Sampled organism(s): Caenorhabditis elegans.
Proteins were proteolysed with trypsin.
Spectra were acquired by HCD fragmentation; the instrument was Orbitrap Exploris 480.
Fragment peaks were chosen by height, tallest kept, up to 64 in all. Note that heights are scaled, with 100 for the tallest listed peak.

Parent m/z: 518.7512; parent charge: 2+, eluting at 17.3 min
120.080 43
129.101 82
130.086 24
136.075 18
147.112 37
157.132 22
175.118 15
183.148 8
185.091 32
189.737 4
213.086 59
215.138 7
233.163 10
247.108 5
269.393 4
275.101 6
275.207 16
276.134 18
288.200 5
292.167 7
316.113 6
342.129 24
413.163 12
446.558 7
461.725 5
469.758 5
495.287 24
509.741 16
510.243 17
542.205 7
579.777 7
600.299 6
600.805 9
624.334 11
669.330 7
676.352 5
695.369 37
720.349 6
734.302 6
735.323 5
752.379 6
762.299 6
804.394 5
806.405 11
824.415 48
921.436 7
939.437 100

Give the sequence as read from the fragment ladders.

The precursor has m/z 518.7512 and charge 2+, which gives a neutral mass of 1035.488 Da.

y series, reading in from the C-terminus, initial value water plus a proton (19.018):
y1 147.112: +128.094 = K
y2 275.207: +128.095 = K
y4 495.287: +220.080 = a gap consistent with G + Y
y5 624.334: +129.047 = E
y6 695.369: +71.035 = A
y7 824.415: +129.046 = E
y8 939.437: +115.022 = D
The gap from the last y ion to the whole peptide (MH+) is 97.06, which corresponds to P

b series from the N-terminal end, starting value H+ (1.007):
b2 213.086: +212.079 = a gap consistent with D + P
b3 342.129: +129.043 = E
b4 413.163: +71.034 = A
b5 542.205: +129.042 = E
b7 762.299: +220.094 = a gap consistent with G + Y
Whole peptide (MH+, less water) minus the last b ion: 256.19 = a mass that would fit K + K

Result: PDEAE(220.094 Da)KK, incomplete where a mass is shown.

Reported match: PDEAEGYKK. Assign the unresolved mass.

The gap of 220.094 is GY, calculated 220.085.
The peptide's calculated mass is 1035.487 Da.

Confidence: high, 99%
Peak assignments:
y1-H2O	129.10
y1-NH3	130.09
imm(Y)	136.08
y1	147.11
a2	185.09
b2	213.09
y2	275.21
internal YK	292.17
internal DEA	316.11
b3	342.13
b4	413.16
y4	495.29
precursor-H2O++	509.74
precursor-NH3++	510.24
b5	542.21
y5	624.33
y6	695.37
b7	762.30
y7-H2O	806.41
y7	824.42
y8-H2O	921.44
y8	939.44